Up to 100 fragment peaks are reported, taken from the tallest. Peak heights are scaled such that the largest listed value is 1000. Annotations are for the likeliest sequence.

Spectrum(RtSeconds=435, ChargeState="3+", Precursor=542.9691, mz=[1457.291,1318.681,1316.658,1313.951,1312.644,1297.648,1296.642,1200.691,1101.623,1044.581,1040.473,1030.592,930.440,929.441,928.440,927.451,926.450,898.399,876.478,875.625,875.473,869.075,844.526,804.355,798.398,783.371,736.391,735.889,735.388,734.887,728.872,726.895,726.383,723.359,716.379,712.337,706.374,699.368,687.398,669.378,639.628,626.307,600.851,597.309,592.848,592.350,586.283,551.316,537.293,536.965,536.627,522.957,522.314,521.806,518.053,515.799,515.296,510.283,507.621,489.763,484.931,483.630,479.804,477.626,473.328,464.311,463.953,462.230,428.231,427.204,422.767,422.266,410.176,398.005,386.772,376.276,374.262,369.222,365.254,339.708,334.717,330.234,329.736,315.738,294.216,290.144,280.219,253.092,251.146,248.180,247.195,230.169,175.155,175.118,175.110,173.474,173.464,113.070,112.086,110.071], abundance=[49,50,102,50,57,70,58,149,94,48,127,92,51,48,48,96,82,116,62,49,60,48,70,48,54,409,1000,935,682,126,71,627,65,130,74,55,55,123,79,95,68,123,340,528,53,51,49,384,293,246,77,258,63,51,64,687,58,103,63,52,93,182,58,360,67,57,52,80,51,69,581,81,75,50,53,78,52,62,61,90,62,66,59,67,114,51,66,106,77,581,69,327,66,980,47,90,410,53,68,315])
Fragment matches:
110.071 → imm(H)
112.086 → imm(R-NH3)
175.118 → y1
230.169 → tag ion
253.092 → int(HD)
290.144 → y2
294.216 → b1++
329.736 → b2++
365.254 → b3++
410.176 → y3-NH3
422.767 → b4++
427.204 → y3
515.799 → b6++
536.965 → p-H2O+++
537.293 → p-NH3+++
551.316 → b7++
597.309 → y5
600.851 → b8++
669.378 → b9++
712.337 → y6
726.895 → b10++
783.371 → y7
844.526 → b4
898.399 → y8
1030.592 → b6
1040.473 → y10
1101.623 → b7
1200.691 → b8
Peptide call: [TMT6plex]-K[TMT6plex]AADADAVHDR [confident, 99%]
Mods: a TMT 6/10/11-plex tag on the N-terminus and a TMT 6/10/11-plex tag on K1
Mass error: -2.2 ppm
Matched intensity: 45%
Backbone bonds with an ion: 10 of 10
Taxon: Chaetomium thermophilum

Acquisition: The sample comes from Thermochaetoides thermophila. Recorded for this sample: strain: CGMCC 3.17990; material: mycelium; medium: CCM medium; time: 3 days growth; temperature: 30, 50 and 55 °C mixed in one TMT set; fraction: 7. Peptides were produced with trypsin as the protease. Recorded with HCD fragmentation (instrument: Q Exactive Plus).